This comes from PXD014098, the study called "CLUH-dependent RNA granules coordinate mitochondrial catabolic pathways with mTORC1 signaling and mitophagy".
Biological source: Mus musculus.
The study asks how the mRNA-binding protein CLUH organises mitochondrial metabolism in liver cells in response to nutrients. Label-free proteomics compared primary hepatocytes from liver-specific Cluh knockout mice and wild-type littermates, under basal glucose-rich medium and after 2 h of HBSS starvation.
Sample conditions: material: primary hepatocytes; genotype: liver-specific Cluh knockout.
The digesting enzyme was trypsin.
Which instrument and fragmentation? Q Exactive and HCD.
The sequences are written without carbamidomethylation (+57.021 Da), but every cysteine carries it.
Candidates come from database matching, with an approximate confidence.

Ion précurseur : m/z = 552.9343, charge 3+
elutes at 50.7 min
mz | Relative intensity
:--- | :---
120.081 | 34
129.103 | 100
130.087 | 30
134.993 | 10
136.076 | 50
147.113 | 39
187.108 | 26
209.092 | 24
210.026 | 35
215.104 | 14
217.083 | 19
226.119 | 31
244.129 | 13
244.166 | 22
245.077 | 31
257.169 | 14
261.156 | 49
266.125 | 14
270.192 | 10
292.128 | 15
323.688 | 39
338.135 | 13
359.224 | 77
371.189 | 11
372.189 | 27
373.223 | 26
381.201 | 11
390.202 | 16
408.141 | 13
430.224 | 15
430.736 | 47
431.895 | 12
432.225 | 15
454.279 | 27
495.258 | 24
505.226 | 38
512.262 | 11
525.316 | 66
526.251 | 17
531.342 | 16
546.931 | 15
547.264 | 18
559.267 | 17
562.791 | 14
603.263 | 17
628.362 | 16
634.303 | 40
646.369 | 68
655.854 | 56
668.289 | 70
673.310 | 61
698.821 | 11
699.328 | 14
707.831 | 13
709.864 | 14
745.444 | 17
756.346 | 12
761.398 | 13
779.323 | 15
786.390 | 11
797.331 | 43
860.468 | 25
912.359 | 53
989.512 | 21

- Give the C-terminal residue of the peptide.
  Lysine, written K.

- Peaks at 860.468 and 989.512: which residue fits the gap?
  The gap comes to 129.044. The residue that fits is glutamate (E), residue mass 129.043.

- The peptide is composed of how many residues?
  The peptide is 13 residues long.

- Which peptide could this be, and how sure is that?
  FRKVDVDEYDENK 0.99

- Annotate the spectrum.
  y1-H2O: 129.10
y5: 668.29
b5: 646.37
y7: 912.36
Y immonium: 136.08
y2: 261.16
b7 2+: 430.74
y6: 797.33
b10 2+: 634.30
b5 2+: 323.69
y1: 147.11
y4: 505.23
F immonium: 120.08
DE internal: 245.08
y1-NH3: 130.09
y3-H2O: 372.19
b6 2+: 373.22
VD-CO internal: 187.11
b7: 860.47
b8 2+: 495.26
b8: 989.51
DE-CO internal: 217.08
precursor-NH3 3+: 547.26
b6: 745.44
b5-H2O: 628.36
b4: 531.34
y3: 390.20
y6-H2O: 779.32
precursor-H2O 3+: 546.93
VD internal: 215.10
b4-H2O 2+: 257.17
b11 2+ 13C: 699.33
y2-NH3: 244.13
DEY internal: 408.14
b11 2+: 698.82

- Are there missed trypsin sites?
  After R2 and K3; 2 in total.

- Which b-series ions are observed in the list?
  b4, b5, b6, b7, b8, b10 and b11.

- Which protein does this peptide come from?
  Actin-related protein 2/3 complex subunit 5 (Arpc5, Q9CPW4), residues 11 to 23.